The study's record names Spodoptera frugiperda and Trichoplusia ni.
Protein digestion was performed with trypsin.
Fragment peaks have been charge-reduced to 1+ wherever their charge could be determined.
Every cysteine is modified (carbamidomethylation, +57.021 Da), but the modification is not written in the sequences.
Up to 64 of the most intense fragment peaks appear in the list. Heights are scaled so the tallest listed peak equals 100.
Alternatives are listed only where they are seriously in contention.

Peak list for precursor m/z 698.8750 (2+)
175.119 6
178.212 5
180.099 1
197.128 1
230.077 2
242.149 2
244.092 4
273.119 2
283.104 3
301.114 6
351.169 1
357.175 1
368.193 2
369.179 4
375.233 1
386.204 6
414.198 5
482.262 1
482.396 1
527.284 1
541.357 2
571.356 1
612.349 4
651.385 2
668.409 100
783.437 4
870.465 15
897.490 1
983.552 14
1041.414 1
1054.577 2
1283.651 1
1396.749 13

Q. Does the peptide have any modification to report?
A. Nope.

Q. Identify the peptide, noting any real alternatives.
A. LGDGALSDPPVTVR (99%)

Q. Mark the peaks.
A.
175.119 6 y1
178.212 5 ?
180.099 1 ?
197.128 1 internal PV
230.077 2 internal GDG
242.149 2 internal GAL
244.092 4 internal DGA
273.119 2 ?
283.104 3 ?
301.114 6 internal GDGA
351.169 1 ?
357.175 1 internal DGAL
368.193 2 ?
369.179 4 ?
375.233 1 y3
386.204 6 a5
414.198 5 b5
482.262 1 ?
482.396 1 ?
527.284 1 b6
541.357 2 ?
571.356 1 y5
612.349 4 ?
651.385 2 y6-NH3
668.409 100 y6
783.437 4 y7
870.465 15 y8
897.490 1 ?
983.552 14 y9
1041.414 1 ?
1054.577 2 ?
1283.651 1 y13
1396.749 13 prec

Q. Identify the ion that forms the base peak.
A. For m/z 668.409, the assignment is y6: the last 6 residues (PPVTVR), charge 1+.

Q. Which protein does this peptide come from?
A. Hemolin (LOC113508005, A0A7E5X0Q0, Trichoplusia ni), residues 1293 to 1306.

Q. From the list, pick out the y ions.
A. y1, y3, y5, y6, y7, y8, y9 and y13.